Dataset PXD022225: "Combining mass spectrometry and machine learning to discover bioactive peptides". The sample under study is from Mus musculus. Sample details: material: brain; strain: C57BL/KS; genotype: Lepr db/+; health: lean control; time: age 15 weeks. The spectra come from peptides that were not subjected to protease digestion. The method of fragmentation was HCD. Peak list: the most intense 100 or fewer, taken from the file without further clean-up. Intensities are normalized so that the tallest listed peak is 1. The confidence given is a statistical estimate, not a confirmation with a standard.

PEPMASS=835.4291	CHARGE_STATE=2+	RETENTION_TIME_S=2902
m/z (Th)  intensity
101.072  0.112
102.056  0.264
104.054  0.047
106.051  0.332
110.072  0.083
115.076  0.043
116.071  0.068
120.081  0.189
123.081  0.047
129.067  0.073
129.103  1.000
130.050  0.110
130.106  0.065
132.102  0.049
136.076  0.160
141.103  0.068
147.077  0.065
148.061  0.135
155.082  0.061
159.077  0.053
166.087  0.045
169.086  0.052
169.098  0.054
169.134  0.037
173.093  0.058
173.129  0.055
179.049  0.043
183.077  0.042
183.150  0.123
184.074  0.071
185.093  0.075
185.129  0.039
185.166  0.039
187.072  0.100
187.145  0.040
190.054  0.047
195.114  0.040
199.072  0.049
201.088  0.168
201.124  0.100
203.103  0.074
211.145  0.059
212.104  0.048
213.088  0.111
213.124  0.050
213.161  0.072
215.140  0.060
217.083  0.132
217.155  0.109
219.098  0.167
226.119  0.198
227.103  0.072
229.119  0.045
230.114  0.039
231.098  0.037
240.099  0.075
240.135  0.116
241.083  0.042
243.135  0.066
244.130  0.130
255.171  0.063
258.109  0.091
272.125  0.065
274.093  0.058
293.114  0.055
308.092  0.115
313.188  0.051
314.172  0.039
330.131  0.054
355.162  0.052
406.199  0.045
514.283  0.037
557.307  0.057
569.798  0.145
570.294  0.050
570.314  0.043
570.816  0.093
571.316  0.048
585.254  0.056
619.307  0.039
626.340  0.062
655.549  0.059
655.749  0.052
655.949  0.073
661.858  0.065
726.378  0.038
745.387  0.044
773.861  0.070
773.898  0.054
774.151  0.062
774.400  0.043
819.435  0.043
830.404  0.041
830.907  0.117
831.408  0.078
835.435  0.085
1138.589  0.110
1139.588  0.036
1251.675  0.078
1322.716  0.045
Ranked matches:
1. LSAERPLNEQIAEAE (secure)
Modified residues: none | Monoisotopic mass: 1668.8319 Da | Mass error: +7.0 ppm | Explained intensity: 22% | Bonds covered: 7 of 14 | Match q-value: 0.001 | Protein: Secretogranin-3 (Scg3, P47867) | Protein's organism: Mus musculus | Neutral mass: 1668.844 Da | Order not shown by the fragments: L1-S2, A3-R5, P6-Q10
Identified fragments: 102.056 = immonium E; 201.088 = y2-H2O; 219.098 = y2; 569.798 = b10^2; 148.061 = y1; 101.072 = immonium Q; 130.050 = y1-H2O; 1138.589 = b10; 201.124 = b2; 1251.675 = b11; 661.858 = b12^2; 626.340 = b11^2; 557.307 = b5; 173.129 = a2; 330.131 = y3-H2O; 570.294 = b10^2 iso1; 1322.716 = b12; 726.378 = b13^2; 1139.588 = b10 iso1